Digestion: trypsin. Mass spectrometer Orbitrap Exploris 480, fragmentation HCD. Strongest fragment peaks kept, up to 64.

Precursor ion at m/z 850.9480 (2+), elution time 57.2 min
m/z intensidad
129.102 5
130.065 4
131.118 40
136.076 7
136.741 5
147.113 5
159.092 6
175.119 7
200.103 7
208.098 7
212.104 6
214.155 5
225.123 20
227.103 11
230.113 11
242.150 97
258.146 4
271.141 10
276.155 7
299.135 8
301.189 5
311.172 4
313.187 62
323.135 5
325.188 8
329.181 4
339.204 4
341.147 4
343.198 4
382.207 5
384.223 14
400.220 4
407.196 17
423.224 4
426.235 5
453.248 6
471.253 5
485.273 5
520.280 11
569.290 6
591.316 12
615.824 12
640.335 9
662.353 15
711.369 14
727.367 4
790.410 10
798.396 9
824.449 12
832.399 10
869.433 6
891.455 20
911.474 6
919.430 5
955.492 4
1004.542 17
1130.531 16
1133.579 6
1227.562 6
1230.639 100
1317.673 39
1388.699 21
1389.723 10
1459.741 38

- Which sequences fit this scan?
  LQAASPELTQAAIMEK (firm)

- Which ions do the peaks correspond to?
  1230.639 (y11), 242.150 (b2), 313.187 (b3), 1317.673 (y12), 1459.741 (y14), 1388.699 (y13), 225.123 (b2-NH3), 891.455 (y8), 1004.542 (y9), 407.196 (y3), 662.353 (y6), 384.223 (b4), 591.316 (y5), 615.824 (y11^2), 230.113 (int TQ), 227.103 (int PE), 520.280 (y4), 790.410 (y7), 271.141 (int QAA), 325.188 (int LTQ-H2O), 276.155 (y2), 200.103 (int QA), 212.104 (int TQ-H2O), 569.290 (int PELTQ), 1133.579 (y10), 911.474 (b9), 453.248 (b5-H2O), 147.113 (y1), 214.155 (a2), 471.253 (b5), 129.102 (y1-H2O), 258.146 (y2-H2O), 343.198 (int LTQ)

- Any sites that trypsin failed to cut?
  Zero.

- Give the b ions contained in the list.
  b2, b3, b4, b5 and b9.

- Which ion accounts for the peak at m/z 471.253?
  It is b5 at m/z 471.253: the first 5 residues (LQAAS), charge 1+.